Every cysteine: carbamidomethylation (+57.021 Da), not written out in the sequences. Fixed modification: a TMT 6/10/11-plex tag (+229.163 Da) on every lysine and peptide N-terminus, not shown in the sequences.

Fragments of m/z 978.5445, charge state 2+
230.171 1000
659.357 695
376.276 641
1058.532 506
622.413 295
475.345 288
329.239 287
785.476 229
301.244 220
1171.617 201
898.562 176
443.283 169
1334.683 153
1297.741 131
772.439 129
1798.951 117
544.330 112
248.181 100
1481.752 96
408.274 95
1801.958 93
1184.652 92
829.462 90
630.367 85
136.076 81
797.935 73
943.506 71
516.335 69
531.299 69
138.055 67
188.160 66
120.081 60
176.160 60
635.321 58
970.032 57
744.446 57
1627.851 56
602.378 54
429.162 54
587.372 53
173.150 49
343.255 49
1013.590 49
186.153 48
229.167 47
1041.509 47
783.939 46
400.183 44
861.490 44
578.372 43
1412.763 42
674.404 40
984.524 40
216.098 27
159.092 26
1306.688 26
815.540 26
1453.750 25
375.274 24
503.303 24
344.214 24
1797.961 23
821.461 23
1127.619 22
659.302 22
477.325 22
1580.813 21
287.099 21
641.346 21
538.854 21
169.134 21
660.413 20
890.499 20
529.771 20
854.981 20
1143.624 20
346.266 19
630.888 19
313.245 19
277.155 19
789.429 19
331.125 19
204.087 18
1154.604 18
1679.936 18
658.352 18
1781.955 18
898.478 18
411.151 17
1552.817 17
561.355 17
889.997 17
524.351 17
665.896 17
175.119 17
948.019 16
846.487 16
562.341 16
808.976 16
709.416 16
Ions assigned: 230.17: cleaved tag | 659.36: b4 | 376.28: y1 | 1058.53: b8 | 622.41: y3 | 475.35: y2 | 329.24: b1 | 785.48: y4 | 301.24: a1 | 1171.62: b9 | 898.56: y5 | 443.28: b2 | 1334.68: b10 | 1297.74: y9 | 772.44: b5 | 544.33: b3 | 1481.75: b11 | 1184.65: y8 | 829.46: b6 | 136.08: imm(Y) | 943.51: b7 | 516.34: a3 | 120.08: imm(F) | 970.03: prec-NH3^2+ | 744.45: a5 | 1627.85: y12 | 1013.59: y6 | 1041.51: b8-NH3 | 400.18: internal DLGN | 1412.76: y10 | 216.10: internal NT | 1306.69: a10 | 1453.75: a11 | 1580.81: b12 | 287.10: internal GND | 641.35: b4-H2O | 1143.62: a9 | 277.16: internal LY | 331.13: internal NTD | 1552.82: a12
Likeliest peptide: VNTDLGNDLYFVK [high]
Mods: only the fixed ones; Theoretical neutral mass: 1955.0770 Da; Mass error: -1.3 ppm; Backbone bonds with an ion: 12 of 12; From protein: RNA polymerase-associated protein LEO1 (LEO1, Q8WVC0); Residues: 365-377; Precursor neutral mass: 1955.074 Da; Residues whose order the peaks leave open: none

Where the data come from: The sample was obtained from Homo sapiens. Cryo-pulverized tissue lysed in 8 M urea, reduced, alkylated, LysC/trypsin digested, TMT 10-plex labelled, high-pH reversed-phase fractionated (24 fractions), nanoLC C18 50 cm, 180 min gradient, Q Exactive DDA HCD. Peptides were produced with trypsin as the protease. MS/MS on Q Exactive, fragmentation by HCD.